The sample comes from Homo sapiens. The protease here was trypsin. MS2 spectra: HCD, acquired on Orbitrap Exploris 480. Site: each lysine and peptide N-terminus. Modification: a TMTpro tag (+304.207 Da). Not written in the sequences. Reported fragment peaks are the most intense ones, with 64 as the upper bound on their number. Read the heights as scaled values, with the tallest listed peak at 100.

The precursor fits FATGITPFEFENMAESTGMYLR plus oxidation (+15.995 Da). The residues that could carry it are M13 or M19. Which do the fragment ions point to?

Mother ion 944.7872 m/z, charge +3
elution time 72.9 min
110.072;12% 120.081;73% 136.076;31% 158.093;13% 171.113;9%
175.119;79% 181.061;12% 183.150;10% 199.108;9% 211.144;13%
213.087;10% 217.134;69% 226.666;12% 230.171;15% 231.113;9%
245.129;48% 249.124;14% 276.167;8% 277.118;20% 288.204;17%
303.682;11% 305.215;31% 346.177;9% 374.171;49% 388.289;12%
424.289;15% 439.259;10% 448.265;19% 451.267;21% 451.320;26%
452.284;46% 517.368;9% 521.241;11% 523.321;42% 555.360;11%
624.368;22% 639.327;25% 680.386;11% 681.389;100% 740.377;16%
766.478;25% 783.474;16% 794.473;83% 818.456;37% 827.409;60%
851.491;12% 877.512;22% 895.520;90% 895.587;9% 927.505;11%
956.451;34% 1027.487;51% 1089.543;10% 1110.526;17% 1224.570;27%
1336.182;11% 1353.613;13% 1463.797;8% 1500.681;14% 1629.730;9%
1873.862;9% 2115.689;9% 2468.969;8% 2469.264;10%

There is a fit between y7 at 827.409, y8 at 956.451 and y9 at 1027.487 and M13, and none between y7 at 827.409, y8 at 956.451 and y9 at 1027.487 and M19. The modified residue is M13: FATGITPFEFENM[Oxidation]AESTGMYLR.

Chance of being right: 0.99
Labelled peaks: 120.081 is immonium F, 136.076 is immonium Y, 158.093 is y1-NH3, 171.113 is GI internal, 175.119 is y1, 199.108 is TP internal, 217.134 is PF-CO internal, 245.129 is PF internal, 249.124 is FE-CO internal, 277.118 is FE internal, 288.204 is y2, 305.215 is cleaved tag, 346.177 is TPF internal, 374.171 is PFE internal, 424.289 is a1, 451.267 is y3, 452.284 is b1, 521.241 is PFEF internal, 523.321 is b2, 624.368 is b3, 639.327 is y5, 681.389 is b4, 740.377 is y6, 766.478 is a5, 794.473 is b5, 827.409 is y7, 877.512 is b6-H2O, 895.520 is b6, 956.451 is y8, 1027.487 is y9, 1110.526 is y10-CH4SO, 1224.570 is y11-CH4SO, 1353.613 is y12-CH4SO, 1500.681 is y13-CH4SO, 1629.730 is y14-CH4SO